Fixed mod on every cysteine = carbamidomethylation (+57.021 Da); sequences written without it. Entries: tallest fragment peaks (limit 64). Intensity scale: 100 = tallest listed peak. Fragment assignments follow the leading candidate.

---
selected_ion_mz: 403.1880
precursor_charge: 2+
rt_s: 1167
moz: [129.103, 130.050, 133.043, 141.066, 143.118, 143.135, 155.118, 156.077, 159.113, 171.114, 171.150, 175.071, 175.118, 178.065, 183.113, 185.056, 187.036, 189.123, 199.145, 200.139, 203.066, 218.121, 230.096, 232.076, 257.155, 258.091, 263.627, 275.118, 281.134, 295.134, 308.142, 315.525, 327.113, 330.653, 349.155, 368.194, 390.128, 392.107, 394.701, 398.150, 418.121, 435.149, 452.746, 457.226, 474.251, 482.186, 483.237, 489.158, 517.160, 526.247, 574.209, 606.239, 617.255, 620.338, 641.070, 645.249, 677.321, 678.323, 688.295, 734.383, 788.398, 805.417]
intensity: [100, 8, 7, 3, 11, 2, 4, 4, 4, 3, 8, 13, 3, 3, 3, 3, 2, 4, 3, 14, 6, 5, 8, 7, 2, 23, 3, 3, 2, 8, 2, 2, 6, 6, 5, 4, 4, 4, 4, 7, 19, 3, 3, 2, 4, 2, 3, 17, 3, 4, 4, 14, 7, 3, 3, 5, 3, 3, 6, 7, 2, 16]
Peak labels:
- 189.123: y2 +AV
- 349.155: y3 +C
- 606.239: y5 +PC
- 200.139: b2 +AK
- 457.226: b4 +PC
- 617.255: b5 +C
- 688.295: b6 +A
- 171.114: y2-H2O
- 183.113: b2-NH3
- 133.043: imm. C(cam)
Match: AKPCCAV (55%)

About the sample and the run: Proteins were proteolysed with Asp-N. Instrument and fragmentation method: Orbitrap Exploris 480, HCD.